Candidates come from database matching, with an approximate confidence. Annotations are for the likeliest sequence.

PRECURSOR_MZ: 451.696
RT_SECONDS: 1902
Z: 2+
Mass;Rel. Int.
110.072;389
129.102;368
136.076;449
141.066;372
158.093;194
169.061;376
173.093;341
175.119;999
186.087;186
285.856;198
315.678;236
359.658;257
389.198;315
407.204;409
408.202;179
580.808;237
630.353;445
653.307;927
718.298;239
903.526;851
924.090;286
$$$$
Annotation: y1 (175.119); y5-CH4SO (653.307); Y immonium (136.076); y3 (407.204); b2-NH3 (169.061); y3-H2O (389.198); a2 (158.093); b2 (186.087)
Likeliest peptide: ANYM[+15.9949]TMR - very likely, 90%
Formula: C36H59N11O12S2; Bond coverage: 3 of 6; Protein match: Dynein axonemal heavy chain 7 (Dhc36C, A0A6H2EJG3); Location: 105-111; Species: Drosophila melanogaster; Precursor neutral mass: 901.377 Da

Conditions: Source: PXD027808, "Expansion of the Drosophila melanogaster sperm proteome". The specimen is from Drosophila melanogaster. Sample details: strain: w1118; material: sperm from seminal vesicles; time: 7 days old; medium: cornmeal medium. Digestion of the proteins employed trypsin. Acquisition instrument: Q Exactive.